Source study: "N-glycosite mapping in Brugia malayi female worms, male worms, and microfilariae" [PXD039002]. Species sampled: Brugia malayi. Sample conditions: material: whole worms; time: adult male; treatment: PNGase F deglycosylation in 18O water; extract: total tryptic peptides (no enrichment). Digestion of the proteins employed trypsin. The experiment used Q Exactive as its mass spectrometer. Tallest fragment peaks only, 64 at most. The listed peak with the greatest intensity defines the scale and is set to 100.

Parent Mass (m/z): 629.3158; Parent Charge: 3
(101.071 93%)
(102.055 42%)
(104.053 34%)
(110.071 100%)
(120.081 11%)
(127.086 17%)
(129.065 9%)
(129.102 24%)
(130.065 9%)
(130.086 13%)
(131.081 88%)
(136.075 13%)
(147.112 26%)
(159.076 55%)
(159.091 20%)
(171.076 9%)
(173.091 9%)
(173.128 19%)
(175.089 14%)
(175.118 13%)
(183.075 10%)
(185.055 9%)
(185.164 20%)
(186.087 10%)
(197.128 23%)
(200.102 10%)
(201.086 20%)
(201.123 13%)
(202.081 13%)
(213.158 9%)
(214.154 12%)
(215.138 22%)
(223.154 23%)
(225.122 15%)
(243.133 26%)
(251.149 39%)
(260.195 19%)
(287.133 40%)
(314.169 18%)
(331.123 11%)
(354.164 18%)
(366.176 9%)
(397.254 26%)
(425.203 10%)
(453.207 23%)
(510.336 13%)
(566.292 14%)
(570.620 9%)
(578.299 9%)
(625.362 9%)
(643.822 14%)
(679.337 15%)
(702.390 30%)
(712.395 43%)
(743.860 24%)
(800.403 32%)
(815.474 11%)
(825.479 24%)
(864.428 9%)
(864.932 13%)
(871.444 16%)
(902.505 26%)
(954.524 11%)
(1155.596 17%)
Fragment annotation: 101.071 = Q immonium, 102.055 = E immonium, 104.053 = M immonium, 110.071 = H immonium, 129.102 = y1-18, 130.086 = y1-17, 131.081 = a2, 147.112 = y1, 159.076 = b2, 173.091 = int. EA-28, 173.128 = int. LS-28, 183.075 = int. EA-18, 200.102 = int. AQ, 201.086 = int. EA, 201.123 = int. LS, 202.081 = int. SN, 215.138 = int. LE-28, 223.154 = int. LH-28, 225.122 = int. LE-18, 243.133 = int. LE, 251.149 = int. LH, 260.195 = y2, 287.133 = b3, 314.169 = int. LEA, 331.123 = int. SNE, 366.176 = int. DLH, 397.254 = y3, 453.207 = int. SDLH, 510.336 = y4, 578.299 = y10^2, 625.362 = y5, 643.822 = y11^2, 679.337 = y12^2, 712.395 = y6, 743.860 = y13^2, 800.403 = y14^2, 825.479 = y7, 864.428 = y15^2, 864.932 = y15^2 M+1, 954.524 = y8, 1155.596 = y10
Top hit: SAQLEAMSNELSDLHIK
Confidence in the match: 99%
Runners-up: none
Mods: none; Calculated mass: 1884.9251 Da; Explained intensity: 76%; Backbone bonds with an ion: 14 of 16; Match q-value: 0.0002; Neutral mass: 1884.926 Da; Residues the ladder does not order: S1-A2, S8-N9
Likely interfering peptide: LVNKGEETISIGQWAIK (3+, m/z 629.35): 213.158 = b2, 702.390 = y6, 815.474 = y7, 871.444 = b8, 902.505 = y8